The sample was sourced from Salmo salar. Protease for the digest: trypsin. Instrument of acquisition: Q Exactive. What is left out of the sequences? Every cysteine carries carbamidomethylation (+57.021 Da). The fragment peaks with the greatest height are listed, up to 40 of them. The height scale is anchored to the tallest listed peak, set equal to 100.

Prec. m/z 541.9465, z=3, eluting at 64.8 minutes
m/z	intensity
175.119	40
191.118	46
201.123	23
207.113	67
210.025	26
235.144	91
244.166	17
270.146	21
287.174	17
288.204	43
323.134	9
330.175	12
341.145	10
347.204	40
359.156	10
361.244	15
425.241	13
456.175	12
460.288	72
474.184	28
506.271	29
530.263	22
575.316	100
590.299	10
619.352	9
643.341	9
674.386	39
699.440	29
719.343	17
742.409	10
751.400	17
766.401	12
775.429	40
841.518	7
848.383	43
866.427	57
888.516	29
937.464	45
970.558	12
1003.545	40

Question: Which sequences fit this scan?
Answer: YVDDKDLTVDITAR (prob. 0.99)

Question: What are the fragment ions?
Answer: 175.119 = y1 | 201.123 = internal-TV | 235.144 = a2 | 330.175 = y3-NH3 | 347.204 = y3 | 359.156 = internal-DDK | 460.288 = y4 | 474.184 = internal-DDKD | 575.316 = y5 | 674.386 = y6 | 775.429 = y7 | 888.516 = y8 | 1003.545 = y9